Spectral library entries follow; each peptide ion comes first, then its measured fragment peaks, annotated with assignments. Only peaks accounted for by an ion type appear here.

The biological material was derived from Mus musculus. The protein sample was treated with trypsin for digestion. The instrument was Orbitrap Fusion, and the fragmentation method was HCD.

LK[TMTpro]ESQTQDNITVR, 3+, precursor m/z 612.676
101.0710 30 imm. Q
102.0553 33 imm. E
175.1192 48 y1
274.1875 36 y2
305.2161 61 intact tag
375.2370 40 y3
546.3948 68 b2
602.3624 71 y5
675.4350 35 b3
717.3908 88 y6
762.4665 34 b4
845.4460 74 y7
946.4998 100 y8
Certainty: 99%

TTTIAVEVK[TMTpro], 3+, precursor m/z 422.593
102.0551 25 imm. E
175.1080 5 a2
185.0921 15 b2-H2O
203.1031 5 b2
268.1659 9 internal TIA-H2O
286.1403 31 b3-H2O
286.1764 10 internal TIA
298.1772 6 internal TTI-H2O
304.1505 5 b3
305.2153 10 intact tag
316.1870 5 internal TTI
387.2222 4 internal TTIA
389.2405 5 a4
399.2239 11 b4-H2O
417.2363 5 b4
451.3211 100 y1
470.2622 8 b5-H2O
550.3900 25 y2
661.4242 5 y3-H2O
Certainty: 99%